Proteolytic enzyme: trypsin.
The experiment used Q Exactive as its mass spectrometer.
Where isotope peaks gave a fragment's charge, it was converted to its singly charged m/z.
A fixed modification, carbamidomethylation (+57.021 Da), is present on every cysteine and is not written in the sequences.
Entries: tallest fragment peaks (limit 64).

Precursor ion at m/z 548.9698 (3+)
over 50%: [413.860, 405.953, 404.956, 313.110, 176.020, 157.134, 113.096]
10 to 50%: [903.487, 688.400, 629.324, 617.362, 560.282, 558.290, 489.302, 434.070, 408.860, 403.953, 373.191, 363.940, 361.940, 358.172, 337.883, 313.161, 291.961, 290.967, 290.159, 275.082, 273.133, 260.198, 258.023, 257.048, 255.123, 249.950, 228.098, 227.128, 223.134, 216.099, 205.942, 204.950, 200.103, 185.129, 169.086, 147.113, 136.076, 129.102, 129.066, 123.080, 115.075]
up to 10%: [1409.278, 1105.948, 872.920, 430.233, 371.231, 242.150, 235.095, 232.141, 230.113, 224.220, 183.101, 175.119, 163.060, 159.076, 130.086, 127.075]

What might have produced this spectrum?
{"LASSAQALSQAQTQLK": "99%"}

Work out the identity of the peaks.
147.113 y1, 260.198 y2, 489.302 y4, 617.362 y5, 688.400 y6, 903.487 y8, 185.129 b2, 430.233 b5, 558.290 b6, 629.324 b7, 129.102 y1-H2O, 130.086 y1-NH3, 371.231 y3-NH3, 157.134 a2, 358.172 internal QTQ

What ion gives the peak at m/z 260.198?
The identity of the m/z 260.198 peak is y2: the last 2 residues (LK), charge 1+.

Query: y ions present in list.
y1, y2, y4, y5, y6 and y8.

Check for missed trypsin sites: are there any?
There are none.